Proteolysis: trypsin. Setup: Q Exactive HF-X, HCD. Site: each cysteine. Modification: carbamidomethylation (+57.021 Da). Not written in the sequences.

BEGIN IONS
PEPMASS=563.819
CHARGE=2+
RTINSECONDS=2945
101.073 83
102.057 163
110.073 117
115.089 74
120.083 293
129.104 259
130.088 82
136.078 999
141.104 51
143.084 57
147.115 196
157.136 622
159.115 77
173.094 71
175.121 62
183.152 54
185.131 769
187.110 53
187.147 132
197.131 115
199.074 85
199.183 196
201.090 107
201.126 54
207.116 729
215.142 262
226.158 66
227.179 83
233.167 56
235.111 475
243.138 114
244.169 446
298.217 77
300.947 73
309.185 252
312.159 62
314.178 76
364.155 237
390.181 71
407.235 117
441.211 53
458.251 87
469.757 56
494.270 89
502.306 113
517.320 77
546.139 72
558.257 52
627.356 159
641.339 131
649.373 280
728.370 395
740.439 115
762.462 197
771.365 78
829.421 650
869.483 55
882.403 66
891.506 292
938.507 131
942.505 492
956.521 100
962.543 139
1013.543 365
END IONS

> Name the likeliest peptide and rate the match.
IAITSFSYPK
Confidence: 0.99

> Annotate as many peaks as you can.
mz,ion
120.083,immonium F
129.104,y1-H2O
130.088,y1-NH3
136.078,immonium Y
147.115,y1
157.136,a2
185.131,b2
187.147,internal IT-CO
197.131,internal IT-H2O
207.116,internal SF-CO
215.142,internal IT
226.158,y2-H2O
235.111,internal SF
244.169,y2
298.217,b3
407.235,y3
494.270,y4
641.339,y5
728.370,y6
829.421,y7
942.505,y8
1013.543,y9

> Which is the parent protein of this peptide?
DNA repair exonuclease (RAK27_15580, A0AAW9KAC1, Carnobacterium maltaromaticum), residues 130 to 139.

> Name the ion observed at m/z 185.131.
mz=185.131; ion=b2; description=the first 2 residues (IA), charge 1+